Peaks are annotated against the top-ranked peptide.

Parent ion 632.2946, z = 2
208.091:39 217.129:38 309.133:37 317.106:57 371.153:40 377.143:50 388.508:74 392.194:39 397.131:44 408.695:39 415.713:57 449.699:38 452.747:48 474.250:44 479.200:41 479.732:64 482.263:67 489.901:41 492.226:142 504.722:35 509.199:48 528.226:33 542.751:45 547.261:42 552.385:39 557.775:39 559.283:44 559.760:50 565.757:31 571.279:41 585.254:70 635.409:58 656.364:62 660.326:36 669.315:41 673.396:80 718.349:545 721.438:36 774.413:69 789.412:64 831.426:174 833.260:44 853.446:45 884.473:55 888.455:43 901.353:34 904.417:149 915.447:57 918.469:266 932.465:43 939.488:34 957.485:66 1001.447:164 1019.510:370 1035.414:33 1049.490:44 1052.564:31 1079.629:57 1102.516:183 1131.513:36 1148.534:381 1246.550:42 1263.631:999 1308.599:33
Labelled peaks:
ion	m/z
y6+	718.349
y7+	831.426
y8+	918.469
y9+	1019.510
b8+	904.417
b9+	1001.447
b10+	1148.534
b5-H2O+	528.226
b9-H2O++	492.226
b10-NH3+	1131.513
b10-H2O++	565.757
Best candidate: DETSLSRDPFP
Confidence: confident, 99%
Mods: none | Formula: C54H82N14O21 | Mass error: -2.6 ppm | Explained intensity: 39% | Bond coverage: 7 of 10 | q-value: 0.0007 | Cleavage: one end was not made by the enzyme

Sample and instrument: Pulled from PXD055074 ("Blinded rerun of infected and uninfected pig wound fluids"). The sample material stems from Sus scrofa domesticus. Sample conditions: material: wound fluid from dressing; time: 24 hours post infection (day 1); extract: endogenous peptides (30 kDa filtrate). The enzyme used for digestion was trypsin. Measured on timsTOF HT.